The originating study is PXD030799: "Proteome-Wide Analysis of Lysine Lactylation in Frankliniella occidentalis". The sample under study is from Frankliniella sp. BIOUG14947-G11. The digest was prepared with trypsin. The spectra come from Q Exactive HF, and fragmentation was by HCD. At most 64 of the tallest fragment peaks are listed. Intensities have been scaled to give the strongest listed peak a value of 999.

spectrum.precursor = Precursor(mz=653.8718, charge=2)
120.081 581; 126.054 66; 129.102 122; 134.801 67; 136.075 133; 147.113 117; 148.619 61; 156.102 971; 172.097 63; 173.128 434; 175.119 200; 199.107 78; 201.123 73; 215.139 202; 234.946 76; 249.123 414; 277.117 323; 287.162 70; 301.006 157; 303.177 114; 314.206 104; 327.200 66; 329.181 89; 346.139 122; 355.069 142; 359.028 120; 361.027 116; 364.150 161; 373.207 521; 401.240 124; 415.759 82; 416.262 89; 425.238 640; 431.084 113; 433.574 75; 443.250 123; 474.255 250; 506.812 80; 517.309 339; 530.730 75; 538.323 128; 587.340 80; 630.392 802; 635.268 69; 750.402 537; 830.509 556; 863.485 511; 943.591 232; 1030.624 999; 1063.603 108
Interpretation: FESLK(lac)LTIQR (90%)
Calculated monoisotopic mass: 1305.7293 Da; Explained intensity: 51%; Cleavages seen: 8 of 9; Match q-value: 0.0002; Order not fixed by the main ion series: F1-E2
What each peak is: 175.119 is y1 +R | 303.177 is y2 +Q | 416.262 is y3 +I | 517.309 is y4 +T | 630.392 is y5 +L | 830.509 is y6 +K(lac) | 415.759 is y6²⁺ | 943.591 is y7 +L | 1030.624 is y8 +S | 277.117 is b2 +FE | 364.150 is b3 +S | 506.812 is y8-H2O²⁺ | 346.139 is b3-H2O | 249.123 is a2 | 173.128 is int(SL-CO) | 201.123 is int(SL) | 215.139 is int(LT) | 314.206 is int(LK(lac)) | 401.240 is int(SLK(lac)) | 120.081 is imm(F)